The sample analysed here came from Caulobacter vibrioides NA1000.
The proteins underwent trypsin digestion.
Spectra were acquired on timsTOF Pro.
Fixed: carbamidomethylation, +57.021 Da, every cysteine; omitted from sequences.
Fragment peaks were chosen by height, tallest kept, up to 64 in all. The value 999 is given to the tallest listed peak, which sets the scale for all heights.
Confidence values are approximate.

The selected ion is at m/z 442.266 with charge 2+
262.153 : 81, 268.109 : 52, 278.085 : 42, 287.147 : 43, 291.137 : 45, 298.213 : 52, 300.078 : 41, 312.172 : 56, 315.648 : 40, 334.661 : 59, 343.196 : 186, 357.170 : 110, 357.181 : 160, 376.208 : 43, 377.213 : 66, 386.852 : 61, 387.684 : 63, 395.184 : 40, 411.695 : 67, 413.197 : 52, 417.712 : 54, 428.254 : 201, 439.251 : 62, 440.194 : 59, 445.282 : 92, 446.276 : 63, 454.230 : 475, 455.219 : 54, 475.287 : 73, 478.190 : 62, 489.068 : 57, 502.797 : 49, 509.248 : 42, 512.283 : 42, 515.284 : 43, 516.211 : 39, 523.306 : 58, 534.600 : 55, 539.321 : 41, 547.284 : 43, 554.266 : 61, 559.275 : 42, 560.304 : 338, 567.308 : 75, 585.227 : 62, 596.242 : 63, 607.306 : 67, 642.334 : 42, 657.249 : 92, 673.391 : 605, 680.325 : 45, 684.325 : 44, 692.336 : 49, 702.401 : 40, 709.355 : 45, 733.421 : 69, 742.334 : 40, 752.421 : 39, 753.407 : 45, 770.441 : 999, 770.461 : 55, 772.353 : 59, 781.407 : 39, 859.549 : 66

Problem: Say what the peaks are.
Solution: 377.213: y7-NH3^2, 428.254: y4-NH3, 439.251: b4, 445.282: y4, 454.230: PLDQ internal, 539.321: a5, 560.304: y5, 567.308: b5, 673.391: y6, 752.421: y7-H2O, 753.407: y7-NH3, 770.441: y7

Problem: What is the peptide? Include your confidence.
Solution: {"IPLDQIGK": "99%"}

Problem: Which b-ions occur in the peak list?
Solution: b4 and b5.

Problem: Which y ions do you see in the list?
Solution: y4, y5, y6 and y7.

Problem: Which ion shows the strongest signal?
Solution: The ion observed at m/z 770.441 is y7. It represents the last 7 residues (PLDQIGK), charge 1+.